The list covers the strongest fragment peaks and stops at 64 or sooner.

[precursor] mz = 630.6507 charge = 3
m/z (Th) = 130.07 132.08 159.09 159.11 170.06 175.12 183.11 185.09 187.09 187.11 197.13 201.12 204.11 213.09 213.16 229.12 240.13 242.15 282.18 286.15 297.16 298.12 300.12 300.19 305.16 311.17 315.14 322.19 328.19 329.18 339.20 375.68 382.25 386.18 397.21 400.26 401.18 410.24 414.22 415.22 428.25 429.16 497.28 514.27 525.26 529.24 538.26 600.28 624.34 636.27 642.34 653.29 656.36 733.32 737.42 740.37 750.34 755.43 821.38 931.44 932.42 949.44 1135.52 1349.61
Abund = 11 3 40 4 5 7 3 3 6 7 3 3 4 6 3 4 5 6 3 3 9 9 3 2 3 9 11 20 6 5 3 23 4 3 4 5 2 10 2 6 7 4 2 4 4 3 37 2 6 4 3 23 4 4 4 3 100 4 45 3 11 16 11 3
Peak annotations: 175.12 y1; 322.19 y2; 538.26 y4; 653.29 y5; 750.34 y6; 375.68 y6++; 821.38 y7; 949.44 y8; 1135.52 y9; 1349.61 y11; 242.15 b3; 329.18 b4; 428.25 b5; 656.36 b7; 755.43 b8; 305.16 y2-NH3; 636.27 y5-NH3; 733.32 y6-NH3; 931.44 y8-H2O; 932.42 y8-NH3; 311.17 b4-H2O; 410.24 b5-H2O; 737.42 b8-H2O; 400.26 a5; 159.11 SV-CO internal; 183.11 LS-H2O internal; 185.09 PD-CO internal; 187.11 SV internal; 201.12 LS internal; 213.09 PD internal; 213.16 VI internal; 229.12 ID internal; 282.18 LSV-H2O internal; 286.15 VW internal; 297.16 QAP internal; 300.12 PDS internal; 300.19 LSV internal; 315.14 WQ internal; 328.19 VID internal; 386.18 WQA internal; 401.18 DVW internal; 414.22 VWQ internal; 415.22 SVID internal; 429.16 PDSE internal; 529.24 DVWQ internal; 159.09 Imm-W
Potential peptides:
  AGLSVIDVWQAPDSEFR | 0.99
Molecular formula: C85H128N22O27
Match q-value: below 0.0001
Protein match: 4-dimethylallyltryptophan N-methyltransferase (FUG_LOCUS684, A0A4E9DI29)
Organism: Gibberella zeae
Precursor neutral mass: 1888.930 Da
Residues whose order the peaks leave open: A1-L3, S14-E15

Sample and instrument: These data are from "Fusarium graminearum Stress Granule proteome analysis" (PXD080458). The sample analysed here came from Fusarium graminearum. Sample conditions: extract: stress granule-enriched fraction. For digestion, trypsin was used. The instrument used was Q Exactive.